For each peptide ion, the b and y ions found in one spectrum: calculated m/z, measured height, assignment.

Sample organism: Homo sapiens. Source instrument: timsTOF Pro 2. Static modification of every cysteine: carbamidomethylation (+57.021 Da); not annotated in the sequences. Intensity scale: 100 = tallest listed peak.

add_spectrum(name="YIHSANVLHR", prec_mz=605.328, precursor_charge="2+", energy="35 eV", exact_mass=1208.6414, peakList=[(414.21,86.3,"b3"),(425.26,54.8,"y3"),(638.37,89.1,"y5"),(709.41,86.3,"y6"),(796.44,100.0,"y7"),(933.50,89.1,"y8"),(1046.59,86.3,"y9")])

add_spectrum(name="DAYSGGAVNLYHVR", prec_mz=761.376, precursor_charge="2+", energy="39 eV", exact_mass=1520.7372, peakList=[(274.19,64.9,"y2"),(350.13,72.2,"b3"),(411.25,61.6,"y3"),(437.17,75.5,"b4"),(494.19,45.7,"b5"),(551.21,47.0,"b6"),(574.31,6.6,"y4"),(622.25,79.5,"b7"),(687.39,79.5,"y5"),(721.32,40.4,"b8"),(801.44,100.0,"y6"),(835.36,17.2,"b9"),(900.51,52.3,"y7"),(948.44,6.6,"b10"),(971.54,59.6,"y8"),(1028.56,47.7,"y9"),(1085.59,31.8,"y10"),(1172.62,78.1,"y11"),(1248.56,6.0,"b12"),(1335.68,23.8,"y12")])

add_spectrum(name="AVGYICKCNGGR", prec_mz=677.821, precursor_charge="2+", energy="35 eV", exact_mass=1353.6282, peakList=[(563.24,52.4,"y5"),(664.31,54.9,"b6"),(851.36,97.6,"y7"),(964.45,47.6,"y8"),(1123.50,100.0,"b10"),(1127.51,89.0,"y9")])

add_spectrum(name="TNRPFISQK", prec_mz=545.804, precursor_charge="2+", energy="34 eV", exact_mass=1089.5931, peakList=[(216.10,56.9,"b2"),(362.20,100.0,"y3"),(372.20,29.2,"b3"),(616.32,29.9,"b5"),(622.36,49.6,"y5"),(719.41,71.5,"y6"),(729.40,58.4,"b6"),(816.44,45.3,"b7"),(944.49,40.9,"b8")])

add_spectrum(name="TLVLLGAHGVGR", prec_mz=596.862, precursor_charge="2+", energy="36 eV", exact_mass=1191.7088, peakList=[(215.14,13.8,"b2"),(314.21,20.2,"b3"),(388.23,17.0,"y4"),(427.29,14.2,"b4"),(525.29,12.4,"y5"),(596.33,16.7,"y6"),(653.35,100.0,"y7"),(766.43,39.0,"y8"),(862.51,20.6,"b9"),(879.52,25.9,"y9"),(978.58,20.2,"y10")])